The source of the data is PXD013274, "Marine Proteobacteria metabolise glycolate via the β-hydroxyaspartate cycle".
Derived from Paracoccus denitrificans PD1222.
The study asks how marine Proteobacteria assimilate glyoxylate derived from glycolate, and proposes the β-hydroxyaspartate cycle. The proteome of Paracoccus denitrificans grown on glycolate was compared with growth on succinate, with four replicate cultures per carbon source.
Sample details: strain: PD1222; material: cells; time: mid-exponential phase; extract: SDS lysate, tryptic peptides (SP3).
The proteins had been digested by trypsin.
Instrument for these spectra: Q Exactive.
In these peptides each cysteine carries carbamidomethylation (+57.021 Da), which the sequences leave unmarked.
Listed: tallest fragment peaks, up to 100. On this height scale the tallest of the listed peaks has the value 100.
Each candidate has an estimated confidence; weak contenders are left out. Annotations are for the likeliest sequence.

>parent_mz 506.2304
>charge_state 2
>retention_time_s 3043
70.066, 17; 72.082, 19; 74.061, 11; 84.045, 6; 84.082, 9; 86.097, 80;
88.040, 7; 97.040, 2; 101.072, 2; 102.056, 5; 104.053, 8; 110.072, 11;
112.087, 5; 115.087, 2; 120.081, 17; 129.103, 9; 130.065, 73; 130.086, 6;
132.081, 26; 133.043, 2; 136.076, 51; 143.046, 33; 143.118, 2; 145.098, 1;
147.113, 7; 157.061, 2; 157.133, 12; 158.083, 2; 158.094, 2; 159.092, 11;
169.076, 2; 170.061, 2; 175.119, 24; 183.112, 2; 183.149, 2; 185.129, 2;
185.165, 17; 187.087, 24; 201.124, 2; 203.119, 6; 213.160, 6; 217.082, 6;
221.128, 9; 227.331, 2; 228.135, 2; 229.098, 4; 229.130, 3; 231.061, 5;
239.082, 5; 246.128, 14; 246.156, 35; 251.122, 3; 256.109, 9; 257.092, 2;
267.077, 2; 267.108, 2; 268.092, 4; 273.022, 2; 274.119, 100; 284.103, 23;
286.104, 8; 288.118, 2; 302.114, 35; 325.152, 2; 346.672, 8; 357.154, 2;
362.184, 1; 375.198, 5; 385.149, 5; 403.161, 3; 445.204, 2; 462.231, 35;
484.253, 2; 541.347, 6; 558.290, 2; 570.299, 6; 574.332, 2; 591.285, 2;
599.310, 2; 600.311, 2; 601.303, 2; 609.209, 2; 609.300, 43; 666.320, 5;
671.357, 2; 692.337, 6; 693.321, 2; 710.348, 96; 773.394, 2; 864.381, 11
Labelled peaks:
a2+ 274.12
y6+ 710.35
y5+ 609.30
y4+ 462.23
y2+ 246.16
b2+ 302.11
y1+ 175.12
b2-H2O+ 284.10
immonium F 120.08
immonium T 74.06
immonium W 159.09
y6-H2O++ 346.67
a1+ 88.04
SE internal 217.08
immonium E-H2O 84.05
y6-H2O+ 692.34
b3-H2O+ 385.15
immonium E 102.06
immonium R-NH3 112.09
y3+ 375.20
b3+ 403.16
y2-NH3+ 229.13
y4-NH3+ 445.20
SEA internal 288.12
y5-H2O+ 591.29
y6-NH3+ 693.32
y1-NH3+ 158.09
Best match: DWTFSEAR
Reliability: 0.99
Modifications: none
Elemental formula: C45H62N12O15
Calculated monoisotopic mass: 1010.4458 Da
Precursor mass error: +0.5 ppm
Matched intensity: 47%
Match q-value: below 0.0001
Organism: Paracoccus denitrificans
Order not shown by the fragments: D1-W2